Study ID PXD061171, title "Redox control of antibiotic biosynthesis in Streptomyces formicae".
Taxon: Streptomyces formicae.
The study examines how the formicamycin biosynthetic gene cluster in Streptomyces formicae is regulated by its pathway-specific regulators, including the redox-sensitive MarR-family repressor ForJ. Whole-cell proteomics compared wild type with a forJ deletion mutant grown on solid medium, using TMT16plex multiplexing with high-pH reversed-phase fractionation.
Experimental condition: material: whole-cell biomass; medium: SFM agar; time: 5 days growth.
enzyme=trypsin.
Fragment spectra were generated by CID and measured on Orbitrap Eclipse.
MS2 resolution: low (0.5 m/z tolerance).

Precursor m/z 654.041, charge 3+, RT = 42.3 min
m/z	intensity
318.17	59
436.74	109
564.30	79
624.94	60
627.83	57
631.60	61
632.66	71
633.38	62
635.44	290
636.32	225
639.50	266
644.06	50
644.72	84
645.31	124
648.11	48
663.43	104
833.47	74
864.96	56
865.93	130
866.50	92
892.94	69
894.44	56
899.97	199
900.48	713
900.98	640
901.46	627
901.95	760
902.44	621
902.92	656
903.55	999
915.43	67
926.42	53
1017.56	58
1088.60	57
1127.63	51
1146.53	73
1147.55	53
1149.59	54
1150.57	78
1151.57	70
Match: (tmtpro)-GAGRPEAPSPTPSK(tmtpro), probability 0.90
Modifications: a TMTpro tag on the N-terminus and a TMTpro tag on K14
Formula: C73[13C]14H144N20[15N]4O26
Calculated monoisotopic mass: 1959.1035 Da
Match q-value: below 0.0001
From protein: Allergen V5/Tpx-1 related (KY5_5757c, A0A291QH60)
Organism: Streptomyces formicae
Observed mass: 1959.101 Da
Residues whose order the peaks leave open: G1-E6, P8-S9, P10-T11, P12-K14
Ion assignments: 318.17 is y3^2; 436.74 is b6^2; 564.30 is b9^2; 635.44 is y3; 648.11 is precursor-H2O^3; 663.43 is b11^2; 833.47 is y5; 903.55 is y6-NH3; 1017.56 is y7; 1088.60 is y8; 1127.63 is b9